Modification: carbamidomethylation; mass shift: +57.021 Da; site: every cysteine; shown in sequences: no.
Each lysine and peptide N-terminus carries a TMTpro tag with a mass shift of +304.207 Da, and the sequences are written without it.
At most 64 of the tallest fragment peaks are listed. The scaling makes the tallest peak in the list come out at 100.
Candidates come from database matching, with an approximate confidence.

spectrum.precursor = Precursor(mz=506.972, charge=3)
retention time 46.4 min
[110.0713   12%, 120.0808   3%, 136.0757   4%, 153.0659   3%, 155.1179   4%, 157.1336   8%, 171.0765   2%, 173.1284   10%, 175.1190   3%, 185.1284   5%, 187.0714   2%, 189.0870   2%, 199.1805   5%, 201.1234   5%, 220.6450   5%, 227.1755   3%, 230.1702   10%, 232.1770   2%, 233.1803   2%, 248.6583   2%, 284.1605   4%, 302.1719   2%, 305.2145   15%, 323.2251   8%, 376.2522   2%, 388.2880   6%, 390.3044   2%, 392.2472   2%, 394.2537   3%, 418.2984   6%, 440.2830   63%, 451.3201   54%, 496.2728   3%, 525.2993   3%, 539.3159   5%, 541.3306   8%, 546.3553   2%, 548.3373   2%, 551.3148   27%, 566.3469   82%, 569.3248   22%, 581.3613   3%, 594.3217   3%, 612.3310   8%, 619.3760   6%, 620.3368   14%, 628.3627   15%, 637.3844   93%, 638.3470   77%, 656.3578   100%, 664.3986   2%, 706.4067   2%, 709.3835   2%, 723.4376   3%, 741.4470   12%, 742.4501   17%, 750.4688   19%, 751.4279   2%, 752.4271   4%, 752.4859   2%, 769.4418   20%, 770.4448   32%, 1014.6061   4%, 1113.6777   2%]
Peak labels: 656.3578 b3, 637.3844 y3, 566.3469 y2, 638.3470 b3-H2O, 440.2830 a1, 451.3201 y1, 551.3148 b2-H2O, 569.3248 b2, 769.4418 b4, 750.4688 y4, 628.3627 a3, 305.2145 cleaved tag, 741.4470 a4, 173.1284 internal SL-CO, 541.3306 a2, 157.1336 internal LA-CO, 619.3760 y3-H2O, 185.1284 internal LA, 201.1234 internal SL, 199.1805 internal LL-CO, 136.0757 Imm-Y, 284.1605 internal TSL-H2O, 227.1755 internal LL, 751.4279 b4-H2O, 548.3373 y2-H2O, 171.0765 internal TS-H2O, 302.1719 internal TSL, 187.0714 internal AD, 189.0870 internal TS
Putative peptide: YTSLLADK
Probability: 99%
Other candidates: none in contention
Modified residues: only the fixed ones
Bond coverage: 6 of 7
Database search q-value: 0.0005
Organism: Rattus norvegicus
Measured neutral mass: 1517.894 Da

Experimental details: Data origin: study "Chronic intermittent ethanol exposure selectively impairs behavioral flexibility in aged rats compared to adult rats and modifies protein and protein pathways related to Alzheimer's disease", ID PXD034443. The analysed material came from Rattus norvegicus. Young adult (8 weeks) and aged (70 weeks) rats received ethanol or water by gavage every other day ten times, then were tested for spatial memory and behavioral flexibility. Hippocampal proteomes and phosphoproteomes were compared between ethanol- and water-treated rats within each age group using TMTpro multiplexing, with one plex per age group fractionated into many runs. Recorded for this sample: material: hippocampus; time: young adult (8 weeks old at start); tmt mix: ethanol gavage and water gavage rats; fraction: 13. The digesting enzyme was trypsin. Run on Q Exactive HF.